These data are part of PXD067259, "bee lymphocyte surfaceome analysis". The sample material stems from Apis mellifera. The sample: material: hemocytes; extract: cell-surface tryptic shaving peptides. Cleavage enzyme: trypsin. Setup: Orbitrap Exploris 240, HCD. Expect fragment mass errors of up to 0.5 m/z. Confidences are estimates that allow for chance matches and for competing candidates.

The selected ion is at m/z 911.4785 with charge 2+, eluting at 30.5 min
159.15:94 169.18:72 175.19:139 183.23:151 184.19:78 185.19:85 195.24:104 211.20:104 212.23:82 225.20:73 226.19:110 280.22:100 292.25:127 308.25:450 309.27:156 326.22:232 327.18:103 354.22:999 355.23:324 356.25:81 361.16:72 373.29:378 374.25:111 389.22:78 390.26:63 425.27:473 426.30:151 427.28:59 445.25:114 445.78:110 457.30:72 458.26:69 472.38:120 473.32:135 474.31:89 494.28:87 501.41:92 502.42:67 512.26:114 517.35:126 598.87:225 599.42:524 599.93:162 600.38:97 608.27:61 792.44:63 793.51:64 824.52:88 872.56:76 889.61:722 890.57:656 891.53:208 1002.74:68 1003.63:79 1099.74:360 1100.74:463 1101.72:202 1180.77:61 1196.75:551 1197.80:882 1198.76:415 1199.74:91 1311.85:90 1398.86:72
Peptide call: (pyro)-QELASNPPLPGAYKPTR 0.99
Chemical formula: C82H128N22O25 | Calculated mass: 1820.9421 Da | Explained intensity: 43% | Backbone bonds with an ion: 10 of 16 | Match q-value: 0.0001 | Protein match: Staphylococcal nuclease domain-containing protein 1 (LOC552259, A0A7M7R8D2) | Protein positions: 701-717 | Order taken from the database: Q1-L3, P10-Y13, P15-T16
Assignments:
- 175.19: y1
- 326.22: a3
- 354.22: b3
- 355.23: b3+i
- 373.29: y3
- 374.25: y3+i
- 425.27: b4
- 426.30: b4+i
- 445.25: y8²⁺
- 494.28: b5-H2O
- 501.41: y4
- 512.26: b5
- 598.87: y11²⁺
- 608.27: b6-H2O
- 824.52: b16²⁺
- 872.56: y8-NH3
- 889.61: y8
- 1002.74: y9
- 1099.74: y10
- 1196.75: y11